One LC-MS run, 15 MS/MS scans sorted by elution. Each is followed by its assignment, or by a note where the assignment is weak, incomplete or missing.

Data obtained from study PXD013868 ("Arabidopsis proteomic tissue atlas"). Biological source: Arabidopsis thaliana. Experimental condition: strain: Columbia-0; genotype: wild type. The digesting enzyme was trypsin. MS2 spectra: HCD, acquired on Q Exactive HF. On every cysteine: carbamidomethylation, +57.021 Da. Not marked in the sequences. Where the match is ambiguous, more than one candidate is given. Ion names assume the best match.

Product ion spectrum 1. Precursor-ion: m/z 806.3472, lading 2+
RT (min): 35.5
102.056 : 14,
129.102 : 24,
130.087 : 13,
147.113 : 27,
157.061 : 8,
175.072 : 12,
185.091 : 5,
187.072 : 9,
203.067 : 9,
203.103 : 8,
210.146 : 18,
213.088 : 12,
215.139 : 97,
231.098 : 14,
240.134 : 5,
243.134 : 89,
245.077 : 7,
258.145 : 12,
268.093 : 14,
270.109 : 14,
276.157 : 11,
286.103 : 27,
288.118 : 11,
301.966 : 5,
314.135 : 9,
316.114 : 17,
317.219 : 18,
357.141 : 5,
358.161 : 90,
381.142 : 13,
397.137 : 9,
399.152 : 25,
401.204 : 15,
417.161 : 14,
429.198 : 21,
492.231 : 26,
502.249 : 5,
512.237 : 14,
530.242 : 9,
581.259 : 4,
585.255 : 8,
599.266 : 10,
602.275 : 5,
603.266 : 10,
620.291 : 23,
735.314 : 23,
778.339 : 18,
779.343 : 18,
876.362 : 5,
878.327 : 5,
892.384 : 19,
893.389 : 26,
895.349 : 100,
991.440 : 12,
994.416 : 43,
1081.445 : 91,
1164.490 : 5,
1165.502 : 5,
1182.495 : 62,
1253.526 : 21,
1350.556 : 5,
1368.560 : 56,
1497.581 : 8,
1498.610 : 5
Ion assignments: 895.349 = y7, 215.139 = a2, 1081.445 = y9, 358.161 = b3, 243.134 = b2, 1182.495 = y10, 1368.560 = y12, 994.416 = y8, 147.113 = y1, 492.231 = y4, 129.102 = y1-H2O, 735.314 = y6, 620.291 = y5, 429.198 = b4, 1253.526 = y11, 316.114 = internal EDA, 401.204 = a4, 512.237 = b5-H2O, 270.109 = internal DAT-H2O, 417.161 = internal EDAT, 102.056 = imm. E, 130.087 = y1-NH3, 258.145 = y2-H2O, 276.157 = y2, 288.118 = internal DAT, 599.266 = b6-H2O, 603.266 = y5-NH3, 530.242 = b5, 187.072 = internal DA, 245.077 = internal ED, 1350.556 = y12-H2O, 502.249 = a5, 878.327 = y7-NH3, 1165.502 = y10-H2O isotope, 602.275 = y5-H2O, 1164.490 = y10-H2O
Peptide: IEDATSVCDQSEEK picked at isotope +1
Estimated confidence: 0.99

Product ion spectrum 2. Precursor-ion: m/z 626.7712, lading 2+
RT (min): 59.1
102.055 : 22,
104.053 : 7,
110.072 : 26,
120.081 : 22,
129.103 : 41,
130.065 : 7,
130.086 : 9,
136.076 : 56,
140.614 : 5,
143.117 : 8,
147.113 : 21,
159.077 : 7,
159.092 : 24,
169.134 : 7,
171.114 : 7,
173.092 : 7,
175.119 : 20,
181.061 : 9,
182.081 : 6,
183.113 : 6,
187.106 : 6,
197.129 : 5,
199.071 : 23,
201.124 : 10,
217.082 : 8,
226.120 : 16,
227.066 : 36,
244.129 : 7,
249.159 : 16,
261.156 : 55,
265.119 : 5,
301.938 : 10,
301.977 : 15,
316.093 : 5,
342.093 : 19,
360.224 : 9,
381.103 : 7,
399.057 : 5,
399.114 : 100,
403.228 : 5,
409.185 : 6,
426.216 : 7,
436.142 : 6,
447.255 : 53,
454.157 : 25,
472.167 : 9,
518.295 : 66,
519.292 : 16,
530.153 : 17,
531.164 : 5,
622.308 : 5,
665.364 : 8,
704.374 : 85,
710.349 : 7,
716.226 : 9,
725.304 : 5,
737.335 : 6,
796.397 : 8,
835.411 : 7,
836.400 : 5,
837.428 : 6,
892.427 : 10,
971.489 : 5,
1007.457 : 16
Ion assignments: 399.114 = b4-H2O, 704.374 = y6, 518.295 = y5, 261.156 = y2, 447.255 = y4, 129.103 = y1-H2O, 227.066 = b2-H2O, 159.092 = imm. W, 102.055 = a1, 147.113 = y1, 342.093 = b3-H2O, 530.153 = b5-H2O, 1007.457 = y9, 892.427 = y8, 130.086 = y1-NH3, 716.226 = b6-H2O, 360.224 = y3, 217.082 = a2, 835.411 = y7, 159.077 = internal AS, 244.129 = y2-NH3, 104.053 = imm. M, 187.106 = internal SV
Peptide: EDDGMWASVNK picked at isotope +1
Estimated confidence: 0.99

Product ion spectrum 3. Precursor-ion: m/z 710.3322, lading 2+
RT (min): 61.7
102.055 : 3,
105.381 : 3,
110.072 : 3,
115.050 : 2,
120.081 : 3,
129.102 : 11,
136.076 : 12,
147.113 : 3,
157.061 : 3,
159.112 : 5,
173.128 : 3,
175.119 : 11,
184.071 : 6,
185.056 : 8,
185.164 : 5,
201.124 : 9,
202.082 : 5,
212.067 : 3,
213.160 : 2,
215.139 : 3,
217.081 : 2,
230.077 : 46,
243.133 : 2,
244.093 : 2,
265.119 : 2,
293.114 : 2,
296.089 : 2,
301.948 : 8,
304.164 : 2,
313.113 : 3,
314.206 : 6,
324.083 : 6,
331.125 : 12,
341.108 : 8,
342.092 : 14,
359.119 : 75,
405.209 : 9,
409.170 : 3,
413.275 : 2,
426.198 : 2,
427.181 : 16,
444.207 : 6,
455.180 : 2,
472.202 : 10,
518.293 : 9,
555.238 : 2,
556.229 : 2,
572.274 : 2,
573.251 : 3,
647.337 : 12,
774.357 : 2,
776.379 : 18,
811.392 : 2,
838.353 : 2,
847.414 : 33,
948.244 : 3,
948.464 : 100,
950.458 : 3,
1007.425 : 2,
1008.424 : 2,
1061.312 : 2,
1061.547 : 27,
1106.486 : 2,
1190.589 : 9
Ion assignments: 948.464 = y8, 359.119 = b3, 230.077 = b2, 847.414 = y7, 1061.547 = y9, 776.379 = y6, 342.092 = b3-NH3, 647.337 = y5, 331.125 = a3, 175.119 = y1, 472.202 = b4, 405.209 = y3, 518.293 = y4, 1190.589 = y10, 341.108 = b3-H2O, 444.207 = a4, 202.082 = a2, 215.139 = internal IT, 212.067 = b2-H2O, 102.055 = imm. E, 573.251 = b5, 455.180 = b4-NH3, 556.229 = b5-NH3, 243.133 = internal EI, 555.238 = b5-H2O, 304.164 = y2
Peptide: NN(+0.98)EITAEEITER
Estimated confidence: 0.80
Next best: N(+0.98)NEITAEEITER 0.15
These differ only in where the modification sits.

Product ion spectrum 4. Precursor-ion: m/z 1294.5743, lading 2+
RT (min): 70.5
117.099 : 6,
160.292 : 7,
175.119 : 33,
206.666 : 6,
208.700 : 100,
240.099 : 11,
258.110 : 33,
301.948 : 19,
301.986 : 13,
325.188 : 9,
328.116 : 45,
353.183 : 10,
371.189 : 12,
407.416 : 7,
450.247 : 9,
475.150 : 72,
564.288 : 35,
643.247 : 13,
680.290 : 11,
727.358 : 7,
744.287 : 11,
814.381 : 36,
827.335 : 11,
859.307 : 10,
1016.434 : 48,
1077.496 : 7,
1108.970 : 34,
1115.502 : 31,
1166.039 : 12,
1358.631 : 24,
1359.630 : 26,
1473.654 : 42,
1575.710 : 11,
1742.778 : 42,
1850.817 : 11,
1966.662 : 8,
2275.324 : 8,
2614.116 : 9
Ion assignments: 475.150 = internal PDDM(+15.99), 1016.434 = y8, 328.116 = internal PDD, 1473.654 = y13, 1742.778 = y16, 814.381 = y6, 564.288 = y4, 1108.970 = y20^2, 258.110 = b2, 175.119 = y1, 1115.502 = y9, 1359.630 = y12 isotope, 1358.631 = y12, 371.189 = b3, 827.335 = b7-H2O, 240.099 = b2-H2O, 680.290 = b6-H2O, 353.183 = b3-H2O, 450.247 = y3, 727.358 = y5
Peptide: EQLPDDM(+15.99)PATN(+0.98)GSVVSDSYNFQR picked at isotope +1
Estimated confidence: 0.90

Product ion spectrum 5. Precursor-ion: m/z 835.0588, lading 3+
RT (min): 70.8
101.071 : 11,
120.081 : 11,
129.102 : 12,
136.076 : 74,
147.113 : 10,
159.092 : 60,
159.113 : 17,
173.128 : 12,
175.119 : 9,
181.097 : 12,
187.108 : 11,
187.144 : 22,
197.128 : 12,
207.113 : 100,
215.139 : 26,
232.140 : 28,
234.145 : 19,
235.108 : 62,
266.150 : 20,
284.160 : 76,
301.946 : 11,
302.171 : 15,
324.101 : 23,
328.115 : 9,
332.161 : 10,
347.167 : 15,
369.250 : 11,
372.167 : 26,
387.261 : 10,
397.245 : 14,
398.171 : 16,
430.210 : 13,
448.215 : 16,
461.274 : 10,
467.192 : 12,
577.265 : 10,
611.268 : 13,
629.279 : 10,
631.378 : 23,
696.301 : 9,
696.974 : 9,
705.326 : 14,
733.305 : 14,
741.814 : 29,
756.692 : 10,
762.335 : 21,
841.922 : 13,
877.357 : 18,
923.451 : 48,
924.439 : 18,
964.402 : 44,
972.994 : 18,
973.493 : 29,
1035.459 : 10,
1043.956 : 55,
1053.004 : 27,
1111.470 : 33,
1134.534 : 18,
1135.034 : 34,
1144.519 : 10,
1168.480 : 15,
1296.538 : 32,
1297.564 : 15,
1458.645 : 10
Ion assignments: 207.113 = a2, 136.076 = imm. Y, 235.108 = b2, 923.451 = y16^2, 1135.034 = y19^2 isotope, 973.493 = y17^2 isotope, 1053.004 = y18^2, 631.378 = y6, 234.145 = y2, 1134.534 = y19^2, 972.994 = y17^2, 398.171 = b3, 841.922 = y15^2, 129.102 = y1-H2O, 101.071 = imm. Q, 120.081 = imm. F, 461.274 = y4, 756.692 = y19^3, 147.113 = y1
Peptide: SFYCVYEQEDKEGHVGINLSK picked at isotope +1
Estimated confidence: 0.90

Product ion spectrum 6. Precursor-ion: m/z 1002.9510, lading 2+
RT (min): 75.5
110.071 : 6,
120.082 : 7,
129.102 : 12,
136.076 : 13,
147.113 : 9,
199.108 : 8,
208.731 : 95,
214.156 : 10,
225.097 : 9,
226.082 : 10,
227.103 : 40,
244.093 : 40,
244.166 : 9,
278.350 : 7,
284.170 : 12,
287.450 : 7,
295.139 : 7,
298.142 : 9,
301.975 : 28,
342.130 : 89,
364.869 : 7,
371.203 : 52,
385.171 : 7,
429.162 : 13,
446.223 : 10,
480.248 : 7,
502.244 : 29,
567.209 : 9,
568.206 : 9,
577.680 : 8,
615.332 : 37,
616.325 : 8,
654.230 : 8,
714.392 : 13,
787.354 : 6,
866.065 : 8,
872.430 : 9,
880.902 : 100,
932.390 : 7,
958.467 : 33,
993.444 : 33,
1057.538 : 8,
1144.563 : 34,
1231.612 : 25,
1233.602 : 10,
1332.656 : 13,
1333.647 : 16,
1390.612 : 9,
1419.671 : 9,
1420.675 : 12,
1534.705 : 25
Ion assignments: 880.902 = y16^2, 342.130 = internal PED, 371.203 = y3, 244.093 = b2, 227.103 = internal PE, 615.332 = y5, 1144.563 = y10, 958.467 = y8, 993.444 = p-H2O^2, 502.244 = y4, 1231.612 = y11, 1534.705 = y14, 1332.656 = y12, 714.392 = y6, 429.162 = internal PEDS, 129.102 = y1-H2O, 284.170 = y2, 1420.675 = y13 isotope, 226.082 = b2-H2O, 225.097 = internal SH, 147.113 = y1, 567.209 = b5-H2O, 1419.671 = y13, 1057.538 = y9, 199.108 = internal PE-CO, 654.230 = b6-H2O, 110.071 = imm. H
Peptide: ENPEDSTSSVEDVLMSHK picked at isotope +1
Estimated confidence: 0.99

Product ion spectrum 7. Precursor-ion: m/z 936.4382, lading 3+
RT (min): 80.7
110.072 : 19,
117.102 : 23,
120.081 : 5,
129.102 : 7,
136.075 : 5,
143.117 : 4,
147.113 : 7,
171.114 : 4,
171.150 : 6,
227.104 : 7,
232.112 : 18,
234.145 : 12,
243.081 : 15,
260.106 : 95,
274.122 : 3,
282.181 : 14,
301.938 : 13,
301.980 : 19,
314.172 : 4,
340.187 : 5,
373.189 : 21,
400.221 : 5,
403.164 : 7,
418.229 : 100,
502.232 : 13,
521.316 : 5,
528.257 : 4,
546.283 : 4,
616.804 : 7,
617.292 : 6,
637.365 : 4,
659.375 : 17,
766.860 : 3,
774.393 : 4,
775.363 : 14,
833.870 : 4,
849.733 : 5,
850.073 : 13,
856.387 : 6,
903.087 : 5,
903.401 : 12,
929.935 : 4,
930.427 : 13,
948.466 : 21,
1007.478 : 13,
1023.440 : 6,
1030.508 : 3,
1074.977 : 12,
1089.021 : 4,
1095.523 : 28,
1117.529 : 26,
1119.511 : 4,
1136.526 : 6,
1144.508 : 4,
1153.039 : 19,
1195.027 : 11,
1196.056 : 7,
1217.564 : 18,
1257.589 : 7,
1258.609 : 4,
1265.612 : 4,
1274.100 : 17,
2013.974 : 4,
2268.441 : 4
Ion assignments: 418.229 = y4, 260.106 = b2, 1095.523 = y10, 1117.529 = y20^2, 948.466 = y9, 373.189 = b3, 110.072 = imm. H, 1153.039 = y21^2, 232.112 = a2, 1217.564 = y22^2, 659.375 = y6, 1274.100 = y23^2, 775.363 = y14^2, 850.073 = y23^3 isotope, 930.427 = b8, 1007.478 = y18^2, 502.232 = b4, 234.145 = y2, 1195.027 = b21^2, 147.113 = y1, 1257.589 = b11, 616.804 = y11^2, 403.164 = internal CIE, 129.102 = y1-H2O, 856.387 = b15^2, 120.081 = imm. F, 136.075 = imm. Y, 903.087 = y24^3, 400.221 = y4-H2O, 849.733 = y23^3, 1265.612 = y23-NH3^2, 314.172 = internal IEA, 546.283 = y5, 1089.021 = y19^2, 1144.508 = y21-NH3^2, 929.935 = b16^2, 774.393 = y7, 2013.974 = y18, 274.122 = internal CI, 766.860 = y14-NH3^2
Peptide: VCIEAGYHVLDESTHFSSDLQPSSK picked at isotope +1
Estimated confidence: 0.99

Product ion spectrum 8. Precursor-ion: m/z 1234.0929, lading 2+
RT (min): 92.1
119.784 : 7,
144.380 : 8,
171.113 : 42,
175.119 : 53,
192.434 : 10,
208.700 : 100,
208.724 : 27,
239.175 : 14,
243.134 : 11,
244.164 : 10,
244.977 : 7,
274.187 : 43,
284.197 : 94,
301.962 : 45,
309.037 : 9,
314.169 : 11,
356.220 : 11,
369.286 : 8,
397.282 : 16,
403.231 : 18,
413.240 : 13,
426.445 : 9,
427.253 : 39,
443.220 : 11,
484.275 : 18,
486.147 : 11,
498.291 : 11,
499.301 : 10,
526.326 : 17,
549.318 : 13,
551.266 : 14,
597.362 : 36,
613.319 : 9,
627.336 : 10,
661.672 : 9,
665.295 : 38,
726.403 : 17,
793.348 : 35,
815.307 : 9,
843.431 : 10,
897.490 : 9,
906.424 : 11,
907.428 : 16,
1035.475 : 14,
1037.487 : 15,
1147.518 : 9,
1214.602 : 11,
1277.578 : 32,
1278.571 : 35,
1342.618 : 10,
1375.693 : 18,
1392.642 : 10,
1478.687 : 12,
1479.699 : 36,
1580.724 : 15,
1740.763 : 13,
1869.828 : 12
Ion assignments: 284.197 = b3, 175.119 = y1, 274.187 = y2, 171.113 = b2, 427.253 = internal ALLE, 665.295 = y5, 597.362 = b6, 793.348 = y6, 1278.571 = y10 isotope, 1277.578 = y10, 403.231 = y3, 526.326 = b5, 726.403 = b7, 397.282 = b4, 907.428 = y7 isotope, 1035.475 = y8, 314.169 = internal LEA, 356.220 = internal LLE, 243.134 = internal LE, 906.424 = y7, 1147.518 = y19^2, 369.286 = a4
Peptide: VALLEAECTSLNQELQDM(+15.99)EVR picked at isotope +3
Estimated confidence: 0.85
Next best: VALLEAECTSLN(+0.98)QELQDM(+15.99)EVR picked at isotope +2 0.05; VALLEAECTSLNQ(+0.98)ELQDM(+15.99)EVR picked at isotope +2 0.05
The extra dalton could be deamidation or an isotope peak.

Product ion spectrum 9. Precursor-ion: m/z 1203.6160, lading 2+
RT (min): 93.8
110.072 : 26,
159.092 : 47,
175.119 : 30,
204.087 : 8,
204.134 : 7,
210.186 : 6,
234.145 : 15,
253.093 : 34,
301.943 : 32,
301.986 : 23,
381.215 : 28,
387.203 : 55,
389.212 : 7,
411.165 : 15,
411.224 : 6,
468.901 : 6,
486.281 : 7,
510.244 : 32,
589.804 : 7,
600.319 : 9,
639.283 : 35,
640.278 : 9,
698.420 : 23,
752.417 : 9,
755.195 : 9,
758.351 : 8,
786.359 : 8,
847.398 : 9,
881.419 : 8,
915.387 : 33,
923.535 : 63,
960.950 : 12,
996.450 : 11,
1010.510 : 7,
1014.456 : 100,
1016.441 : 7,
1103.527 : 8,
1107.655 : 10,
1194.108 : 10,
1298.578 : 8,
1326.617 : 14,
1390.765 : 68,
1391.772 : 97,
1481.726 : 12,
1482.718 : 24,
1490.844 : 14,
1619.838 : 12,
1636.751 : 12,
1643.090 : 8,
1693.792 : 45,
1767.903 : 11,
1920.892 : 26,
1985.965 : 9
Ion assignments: 1014.456 = b9, 1391.772 = y13 isotope, 1390.765 = y13, 923.535 = y8, 639.283 = b6, 253.093 = b2, 915.387 = b8, 175.119 = y1, 110.072 = imm. H, 698.420 = y6, 411.165 = b4, 996.450 = b9-H2O, 1107.655 = y10, 1194.108 = p-NH3^2, 640.278 = b12-H2O^2, 389.212 = y3
Peptide: HDGTVEFEVPADAIPQPIVVDR picked at isotope +2
Estimated confidence: 0.90

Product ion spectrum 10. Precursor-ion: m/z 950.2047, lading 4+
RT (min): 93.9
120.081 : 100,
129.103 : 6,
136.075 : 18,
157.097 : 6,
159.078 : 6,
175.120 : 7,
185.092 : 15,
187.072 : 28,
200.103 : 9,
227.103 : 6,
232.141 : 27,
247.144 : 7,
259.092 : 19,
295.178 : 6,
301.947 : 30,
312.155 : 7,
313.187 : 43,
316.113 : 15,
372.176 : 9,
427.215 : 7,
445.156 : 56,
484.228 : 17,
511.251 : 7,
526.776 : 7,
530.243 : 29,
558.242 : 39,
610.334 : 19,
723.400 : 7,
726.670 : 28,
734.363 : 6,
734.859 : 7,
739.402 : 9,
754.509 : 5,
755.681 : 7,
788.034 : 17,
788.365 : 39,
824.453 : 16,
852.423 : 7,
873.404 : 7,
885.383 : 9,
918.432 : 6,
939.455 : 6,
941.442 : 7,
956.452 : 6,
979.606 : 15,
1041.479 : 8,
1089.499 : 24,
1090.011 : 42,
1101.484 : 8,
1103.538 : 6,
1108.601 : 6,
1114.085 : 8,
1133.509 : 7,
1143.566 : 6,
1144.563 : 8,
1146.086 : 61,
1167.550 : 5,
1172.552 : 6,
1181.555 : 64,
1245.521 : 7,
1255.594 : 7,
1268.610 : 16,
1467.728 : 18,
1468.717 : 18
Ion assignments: 120.081 = imm. F, 1181.555 = y22^2, 313.187 = b3, 788.365 = y22^3 isotope, 726.670 = y20^3, 232.141 = y2, 1089.499 = y20^2, 136.075 = imm. Y, 788.034 = y22^3, 484.228 = y4, 1268.610 = b12-H2O, 185.092 = internal PS, 739.402 = b7, 200.103 = b2, 885.383 = y8, 852.423 = b8-H2O, 755.681 = y21^3, 175.120 = y1, 1172.552 = y22-H2O^2, 157.097 = internal PS-CO, 295.178 = b3-H2O, 939.455 = b9-H2O, 227.103 = internal PE
Peptide: QALPSIEMSLDTFPSPGGYNTPEQVHLTQGDHDGR picked at isotope +3
Estimated confidence: 0.85

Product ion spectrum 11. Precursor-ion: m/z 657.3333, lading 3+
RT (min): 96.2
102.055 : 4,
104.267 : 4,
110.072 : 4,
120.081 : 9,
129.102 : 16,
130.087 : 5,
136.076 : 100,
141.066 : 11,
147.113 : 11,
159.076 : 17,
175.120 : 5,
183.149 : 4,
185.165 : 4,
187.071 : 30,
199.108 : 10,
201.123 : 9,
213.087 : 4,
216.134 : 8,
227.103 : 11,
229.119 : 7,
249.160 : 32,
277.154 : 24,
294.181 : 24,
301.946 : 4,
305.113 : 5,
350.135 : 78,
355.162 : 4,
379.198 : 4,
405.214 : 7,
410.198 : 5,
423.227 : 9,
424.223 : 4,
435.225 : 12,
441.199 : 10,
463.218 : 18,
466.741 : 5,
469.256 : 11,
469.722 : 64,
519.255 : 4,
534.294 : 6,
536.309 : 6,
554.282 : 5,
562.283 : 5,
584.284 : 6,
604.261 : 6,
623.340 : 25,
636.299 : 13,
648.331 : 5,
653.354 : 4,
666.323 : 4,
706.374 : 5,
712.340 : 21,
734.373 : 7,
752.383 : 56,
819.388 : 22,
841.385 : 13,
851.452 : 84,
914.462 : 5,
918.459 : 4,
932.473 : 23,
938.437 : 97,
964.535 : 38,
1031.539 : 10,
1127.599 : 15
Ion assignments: 136.076 = imm. Y, 938.437 = y7, 469.722 = y7^2, 932.473 = b8, 819.388 = b7, 712.340 = y5, 841.385 = y6, 469.256 = y3, 441.199 = internal PDID, 199.108 = b2-NH3, 1031.539 = b9, 120.081 = imm. F, 216.134 = b2, 584.284 = y4, 410.198 = b7^2, 175.120 = y1, 466.741 = b8^2, 554.282 = internal PDIDL, 914.462 = b8-H2O, 102.055 = imm. E, 519.255 = y8^2, 653.354 = internal PDIDLV, 355.162 = internal PEQ, 379.198 = b3
Peptide: SKYPDIDLVPEQDFFR picked at isotope +1
Estimated confidence: 0.99

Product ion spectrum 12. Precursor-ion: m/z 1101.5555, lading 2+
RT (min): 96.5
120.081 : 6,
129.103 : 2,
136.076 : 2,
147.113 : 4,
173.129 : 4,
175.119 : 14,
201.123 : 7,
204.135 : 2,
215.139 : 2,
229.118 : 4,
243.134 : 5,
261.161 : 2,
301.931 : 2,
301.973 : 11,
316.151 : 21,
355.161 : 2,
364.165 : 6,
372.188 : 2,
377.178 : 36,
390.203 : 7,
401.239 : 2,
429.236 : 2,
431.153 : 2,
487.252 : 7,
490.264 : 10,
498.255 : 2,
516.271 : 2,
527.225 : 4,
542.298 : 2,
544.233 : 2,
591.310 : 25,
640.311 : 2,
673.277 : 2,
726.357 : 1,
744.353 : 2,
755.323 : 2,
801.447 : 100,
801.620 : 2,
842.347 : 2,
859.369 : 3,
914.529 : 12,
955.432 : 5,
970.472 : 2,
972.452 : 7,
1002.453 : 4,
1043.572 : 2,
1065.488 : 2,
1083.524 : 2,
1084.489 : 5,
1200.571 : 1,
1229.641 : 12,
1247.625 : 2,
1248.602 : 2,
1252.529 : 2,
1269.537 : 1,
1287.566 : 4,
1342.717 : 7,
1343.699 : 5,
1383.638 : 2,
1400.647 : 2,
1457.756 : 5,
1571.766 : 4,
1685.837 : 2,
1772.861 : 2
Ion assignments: 801.447 = y7, 377.178 = y3, 591.310 = y5, 316.151 = b3, 175.119 = y1, 1229.641 = y11, 914.529 = y8, 490.264 = y4, 972.452 = b9, 201.123 = b2, 1342.717 = y12, 1457.756 = y13, 243.134 = internal LE, 1084.489 = b10-NH3, 955.432 = b9-NH3, 173.129 = a2, 229.118 = internal LD, 1287.566 = b12, 1571.766 = y14, 859.369 = b8, 1043.572 = y9, 1383.638 = b13-NH3, 842.347 = b8-NH3, 1772.861 = y16, 1400.647 = b13, 401.239 = a4, 429.236 = b4, 498.255 = b5-H2O, 1685.837 = y15, 744.353 = b7, 542.298 = y10-NH3^2, 431.153 = internal SNND, 516.271 = b5, 215.139 = internal IT, 1269.537 = b12-H2O
Peptide: SLDLSNNDLEGEIPITISDR picked at isotope +1
Estimated confidence: 0.99

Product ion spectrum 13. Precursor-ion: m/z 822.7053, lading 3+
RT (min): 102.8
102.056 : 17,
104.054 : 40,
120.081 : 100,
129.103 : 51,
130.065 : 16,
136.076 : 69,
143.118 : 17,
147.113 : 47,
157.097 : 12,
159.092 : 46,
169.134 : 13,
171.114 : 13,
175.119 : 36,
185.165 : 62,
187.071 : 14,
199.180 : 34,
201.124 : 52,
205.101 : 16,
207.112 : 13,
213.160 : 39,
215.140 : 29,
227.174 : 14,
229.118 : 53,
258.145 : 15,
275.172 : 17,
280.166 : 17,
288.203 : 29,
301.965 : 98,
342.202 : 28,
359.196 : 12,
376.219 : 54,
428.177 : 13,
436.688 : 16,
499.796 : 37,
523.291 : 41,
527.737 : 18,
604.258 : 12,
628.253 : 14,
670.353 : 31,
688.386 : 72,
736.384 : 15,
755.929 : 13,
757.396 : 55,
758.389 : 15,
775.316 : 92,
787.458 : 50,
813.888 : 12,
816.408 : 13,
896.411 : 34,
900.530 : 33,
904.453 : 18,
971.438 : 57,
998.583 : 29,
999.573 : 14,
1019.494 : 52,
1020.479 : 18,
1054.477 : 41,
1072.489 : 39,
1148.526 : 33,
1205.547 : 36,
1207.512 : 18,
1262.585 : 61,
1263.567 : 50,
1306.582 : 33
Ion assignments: 120.081 = imm. F, 775.316 = b6, 1262.585 = y11, 971.438 = b8, 757.396 = y6, 376.219 = y3, 1019.494 = y8, 201.124 = internal VT, 129.103 = y1-H2O, 147.113 = y1, 523.291 = y4, 1054.477 = b9-H2O, 104.054 = imm. M, 1072.489 = b9, 1205.547 = y10, 1148.526 = y9, 670.353 = y5, 904.453 = y7, 527.737 = b9-H2O^2, 102.056 = imm. E, 275.172 = y2, 436.688 = b7^2, 258.145 = y2-NH3, 628.253 = b5, 187.071 = internal GE, 428.177 = b7-NH3^2, 359.196 = y3-NH3
Peptide: NNFHDFPVTMGGEDFSFFTQK picked at isotope +1
Estimated confidence: 0.99

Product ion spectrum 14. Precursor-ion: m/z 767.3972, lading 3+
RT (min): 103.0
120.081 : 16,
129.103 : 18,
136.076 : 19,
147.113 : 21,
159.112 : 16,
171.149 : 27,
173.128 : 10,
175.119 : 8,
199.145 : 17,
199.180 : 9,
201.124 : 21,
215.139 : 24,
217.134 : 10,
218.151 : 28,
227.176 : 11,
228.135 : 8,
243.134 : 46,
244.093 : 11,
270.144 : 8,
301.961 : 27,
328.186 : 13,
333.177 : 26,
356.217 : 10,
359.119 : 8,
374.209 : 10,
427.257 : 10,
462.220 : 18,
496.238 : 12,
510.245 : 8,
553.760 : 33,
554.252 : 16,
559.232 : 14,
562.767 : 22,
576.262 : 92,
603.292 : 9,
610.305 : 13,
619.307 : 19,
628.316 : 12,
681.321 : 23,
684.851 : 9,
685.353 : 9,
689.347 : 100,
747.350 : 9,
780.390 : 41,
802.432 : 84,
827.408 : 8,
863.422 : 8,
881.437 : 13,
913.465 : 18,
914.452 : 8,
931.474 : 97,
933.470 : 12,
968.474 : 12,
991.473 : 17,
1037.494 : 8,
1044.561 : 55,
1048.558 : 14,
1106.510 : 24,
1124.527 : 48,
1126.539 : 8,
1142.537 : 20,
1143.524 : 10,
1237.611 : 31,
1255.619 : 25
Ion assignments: 689.347 = y6, 931.474 = y8, 576.262 = y5, 802.432 = y7, 1044.561 = y9, 1124.527 = b11-H2O, 243.134 = internal LE, 780.390 = b7, 1237.611 = b12-H2O, 218.151 = y2, 333.177 = y3, 1255.619 = b12, 215.139 = internal LE-CO, 681.321 = b6, 562.767 = b11-H2O^2, 201.124 = y2-NH3, 147.113 = y1, 1142.537 = b11, 619.307 = b12-H2O^2, 462.220 = y4, 129.103 = y1-H2O, 913.465 = y8-H2O, 159.112 = a2, 559.232 = y5-NH3, 881.437 = b8, 968.474 = b9, 628.316 = b12^2, 227.176 = internal LL, 244.093 = internal NE, 356.217 = internal LLE, 685.353 = b13^2 isotope, 684.851 = b13^2, 199.180 = internal LL-CO, 228.135 = internal LN, 914.452 = y8-NH3, 359.119 = internal NED, 1037.494 = b10-H2O, 863.422 = b8-H2O
Peptide: SVEDHIVTSSSLLEILNEDAK picked at isotope +1
Estimated confidence: 0.99

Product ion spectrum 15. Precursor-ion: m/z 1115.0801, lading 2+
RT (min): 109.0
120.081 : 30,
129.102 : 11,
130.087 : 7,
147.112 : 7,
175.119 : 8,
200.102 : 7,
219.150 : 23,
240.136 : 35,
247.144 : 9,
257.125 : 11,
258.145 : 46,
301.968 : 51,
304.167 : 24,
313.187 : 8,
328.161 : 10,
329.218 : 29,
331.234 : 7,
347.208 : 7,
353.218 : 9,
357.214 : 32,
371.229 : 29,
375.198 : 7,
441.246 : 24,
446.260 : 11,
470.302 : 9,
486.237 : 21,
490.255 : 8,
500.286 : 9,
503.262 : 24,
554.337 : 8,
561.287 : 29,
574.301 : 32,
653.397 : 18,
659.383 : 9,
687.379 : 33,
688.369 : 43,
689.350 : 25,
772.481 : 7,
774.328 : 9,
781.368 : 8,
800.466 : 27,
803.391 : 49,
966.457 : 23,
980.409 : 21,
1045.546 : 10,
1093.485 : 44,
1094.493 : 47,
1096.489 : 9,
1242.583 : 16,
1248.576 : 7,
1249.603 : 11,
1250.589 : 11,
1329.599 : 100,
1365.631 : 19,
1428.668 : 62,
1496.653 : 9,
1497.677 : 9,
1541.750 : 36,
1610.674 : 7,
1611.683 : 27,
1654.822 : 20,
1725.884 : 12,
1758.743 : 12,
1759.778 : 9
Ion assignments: 1329.599 = y12, 1428.668 = y13, 803.391 = y8, 1541.750 = y14, 687.379 = b7, 574.301 = b6, 120.081 = imm. F, 561.287 = y5, 800.466 = b8, 689.350 = y7, 304.167 = b3, 503.262 = b5, 966.457 = y9, 219.150 = a2, 486.237 = b5-NH3, 1654.822 = y15, 1242.583 = y11, 1725.884 = y16, 446.260 = y4, 129.102 = y1-H2O, 257.125 = internal GAQ, 328.161 = internal GAQA, 247.144 = b2, 1096.489 = y10-NH3, 313.187 = internal QAL, 130.087 = y1-NH3, 331.234 = y3, 347.208 = a4, 375.198 = b4, 147.112 = y1, 200.102 = internal AQ
Peptide: FVGAQALLVSEFYNGAN(+0.98)DLAK picked at isotope +1
Estimated confidence: 0.80
Next best: FVGAQALLVSEFYN(+0.98)GANDLAK picked at isotope +1 0.10